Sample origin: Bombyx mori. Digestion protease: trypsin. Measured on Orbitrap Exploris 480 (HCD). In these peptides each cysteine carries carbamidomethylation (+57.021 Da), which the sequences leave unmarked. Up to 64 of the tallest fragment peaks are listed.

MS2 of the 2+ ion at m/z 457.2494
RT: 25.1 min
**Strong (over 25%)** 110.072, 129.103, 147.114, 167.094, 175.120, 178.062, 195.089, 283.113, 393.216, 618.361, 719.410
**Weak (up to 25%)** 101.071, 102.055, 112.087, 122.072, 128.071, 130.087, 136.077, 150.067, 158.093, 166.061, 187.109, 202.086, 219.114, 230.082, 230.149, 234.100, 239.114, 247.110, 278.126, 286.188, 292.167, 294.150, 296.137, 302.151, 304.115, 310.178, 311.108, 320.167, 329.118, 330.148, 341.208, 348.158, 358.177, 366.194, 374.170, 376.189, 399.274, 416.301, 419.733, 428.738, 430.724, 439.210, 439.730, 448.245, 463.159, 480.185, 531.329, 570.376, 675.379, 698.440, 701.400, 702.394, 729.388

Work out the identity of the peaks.
110.07  imm(H)
112.09  imm(R-NH3)
158.09  y1-NH3
167.09  a2
175.12  y1
195.09  b2
239.11  int. HT
278.13  b3-H2O
286.19  y2-NH3
296.14  b3
304.12  int. TSD
399.27  y3-NH3
416.30  y3
419.73  y7-H2O++
428.74  y7++
448.25  precursor-H2O++
480.19  b5-H2O
531.33  y4
618.36  y5
701.40  y6-H2O
719.41  y6

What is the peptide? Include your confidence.
1. GHTSDLKR (0.99)

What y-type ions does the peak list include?
y1, y3, y4, y5, y6 and y7.